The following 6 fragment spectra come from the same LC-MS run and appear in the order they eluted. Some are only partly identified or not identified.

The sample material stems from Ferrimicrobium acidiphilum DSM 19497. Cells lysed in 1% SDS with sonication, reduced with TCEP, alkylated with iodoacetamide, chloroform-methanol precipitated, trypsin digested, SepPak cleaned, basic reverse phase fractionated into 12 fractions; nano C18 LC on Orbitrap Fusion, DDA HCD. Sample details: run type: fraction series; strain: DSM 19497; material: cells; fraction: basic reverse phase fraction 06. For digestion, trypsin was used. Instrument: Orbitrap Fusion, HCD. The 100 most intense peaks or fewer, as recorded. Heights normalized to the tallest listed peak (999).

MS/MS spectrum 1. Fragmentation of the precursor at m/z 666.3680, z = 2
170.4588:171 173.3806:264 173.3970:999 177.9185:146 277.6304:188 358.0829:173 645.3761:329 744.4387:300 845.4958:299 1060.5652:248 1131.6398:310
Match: VTANTTVQTVAAR
Est. probability: 90%
Also possible: n/a
Matched peaks:
mz,ion
645.3761,y6
744.4387,y7
845.4958,y8
1060.5652,y10

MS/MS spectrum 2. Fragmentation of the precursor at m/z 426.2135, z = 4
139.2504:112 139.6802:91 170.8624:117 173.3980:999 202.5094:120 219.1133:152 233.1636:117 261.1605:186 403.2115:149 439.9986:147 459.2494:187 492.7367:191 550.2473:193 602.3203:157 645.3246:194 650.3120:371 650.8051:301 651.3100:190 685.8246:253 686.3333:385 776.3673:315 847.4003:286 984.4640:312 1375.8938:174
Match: IFAASLDHAMWFHR
Est. probability: 99%
Also possible: n/a
Matched peaks:
mz,ion
650.3120,y10²⁺
776.3673,y5
984.4640,y7
847.4003,y6
685.8246,y11²⁺
645.3246,y4
550.2473,y8²⁺
492.7367,y7²⁺
459.2494,y3
261.1605,b2
219.1133,internal-FA
233.1636,a2

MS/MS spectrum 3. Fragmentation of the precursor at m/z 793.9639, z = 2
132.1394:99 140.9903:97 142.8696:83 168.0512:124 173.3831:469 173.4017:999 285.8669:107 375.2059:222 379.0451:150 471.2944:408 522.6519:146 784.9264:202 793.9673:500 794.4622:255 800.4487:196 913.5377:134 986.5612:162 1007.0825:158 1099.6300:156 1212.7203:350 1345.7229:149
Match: M(ox)KVLSVLESLPGIGK
Est. probability: 90%
Also possible: n/a
Matched peaks:
mz,ion
793.9673,precursor²⁺
471.2944,y5
1212.7203,y12
794.4622,precursor²⁺ isotope
375.2059,b3
800.4487,y8
1099.6300,y11
913.5377,y9

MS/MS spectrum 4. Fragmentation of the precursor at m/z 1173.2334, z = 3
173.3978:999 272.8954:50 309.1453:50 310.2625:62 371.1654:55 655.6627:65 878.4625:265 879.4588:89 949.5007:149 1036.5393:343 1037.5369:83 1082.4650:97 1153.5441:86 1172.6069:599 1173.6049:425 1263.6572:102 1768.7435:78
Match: YFSNANSLNAALQSGQVNM(ox)IDNLSAPSDATLFK
Est. probability: 60%
Also possible: n/a
Matched peaks:
mz,ion
1036.5393,y10
878.4625,y8
949.5007,y9
1263.6572,y12
879.4588,y8 isotope
1153.5441,b11
1037.5369,y10 isotope

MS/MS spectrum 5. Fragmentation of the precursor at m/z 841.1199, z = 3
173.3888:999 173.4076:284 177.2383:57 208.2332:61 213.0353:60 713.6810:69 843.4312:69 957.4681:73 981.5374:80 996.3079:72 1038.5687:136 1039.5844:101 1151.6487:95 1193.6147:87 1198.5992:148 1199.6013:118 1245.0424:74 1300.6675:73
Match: SRPTIGAQAVGIATGAIDYAANYIK
Est. probability: 60%
Also possible: n/a
Matched peaks:
mz,ion
1198.5992,y11
1038.5687,b11
1199.6013,y11 isotope
1151.6487,b12
981.5374,b10
957.4681,y8

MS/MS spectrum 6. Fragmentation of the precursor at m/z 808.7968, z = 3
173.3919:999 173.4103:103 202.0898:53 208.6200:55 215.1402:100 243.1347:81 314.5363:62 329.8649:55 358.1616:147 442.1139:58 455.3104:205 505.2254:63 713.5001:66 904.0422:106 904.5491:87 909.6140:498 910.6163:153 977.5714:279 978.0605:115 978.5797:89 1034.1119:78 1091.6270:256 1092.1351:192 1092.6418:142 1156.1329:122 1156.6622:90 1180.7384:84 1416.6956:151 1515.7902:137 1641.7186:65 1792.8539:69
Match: LEDLFEQIQKGDVPVLNIILK
Est. probability: 90%
Also possible: n/a
Matched peaks:
mz,ion
909.6140,y8
977.5714,y17²⁺
1091.6270,y19²⁺
455.3104,y8²⁺
1092.1351,y19²⁺ isotope
910.6163,y8 isotope
1416.6956,b12
358.1616,b3
1092.6418,y19²⁺ 2nd isotope
1515.7902,b13
1156.1329,y20²⁺
904.0422,y16²⁺
215.1402,a2
904.5491,y16²⁺ isotope
1180.7384,y11
243.1347,b2
1034.1119,y18²⁺
713.5001,y6